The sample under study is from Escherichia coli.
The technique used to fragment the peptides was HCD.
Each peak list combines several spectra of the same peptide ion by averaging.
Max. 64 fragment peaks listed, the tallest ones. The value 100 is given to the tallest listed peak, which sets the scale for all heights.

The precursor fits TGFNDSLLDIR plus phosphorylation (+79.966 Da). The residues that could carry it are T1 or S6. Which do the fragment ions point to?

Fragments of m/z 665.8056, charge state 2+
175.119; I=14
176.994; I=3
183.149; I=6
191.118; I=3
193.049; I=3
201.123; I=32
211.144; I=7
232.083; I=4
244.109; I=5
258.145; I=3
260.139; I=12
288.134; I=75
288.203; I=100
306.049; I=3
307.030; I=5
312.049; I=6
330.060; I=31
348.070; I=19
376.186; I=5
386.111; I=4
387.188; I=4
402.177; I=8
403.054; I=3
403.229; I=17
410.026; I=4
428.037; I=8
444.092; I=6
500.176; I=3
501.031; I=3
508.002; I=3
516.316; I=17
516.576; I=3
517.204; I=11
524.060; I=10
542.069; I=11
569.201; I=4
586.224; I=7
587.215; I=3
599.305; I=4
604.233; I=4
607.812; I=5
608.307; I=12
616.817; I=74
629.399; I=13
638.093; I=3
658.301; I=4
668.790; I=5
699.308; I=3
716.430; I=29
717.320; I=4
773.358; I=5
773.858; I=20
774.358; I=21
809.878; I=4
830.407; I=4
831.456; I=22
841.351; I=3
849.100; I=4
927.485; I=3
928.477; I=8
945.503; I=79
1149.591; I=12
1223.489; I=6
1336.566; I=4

The observation of y6 at 716.430, y7 at 831.456 and y8 at 945.503 is consistent with T1 and inconsistent with S6. Modified at T1: T[+79.9663]GFNDSLLDIR.

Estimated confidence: near certain
Fragment assignments: [(175.119, "y1"), (201.123, "int. SL"), (288.134, "b3-H3PO4"), (288.203, "y2"), (386.111, "b3"), (402.177, "b4-H3PO4"), (403.229, "y3"), (516.316, "y4"), (517.204, "b5-H3PO4"), (604.233, "b6-H3PO4"), (616.817, "precursor-H3PO4 2+"), (629.399, "y5"), (716.430, "y6"), (717.320, "b7-H3PO4"), (830.407, "b8-H3PO4"), (831.456, "y7"), (927.485, "y8-H2O"), (928.477, "y8-NH3"), (945.503, "y8"), (1149.591, "y10")]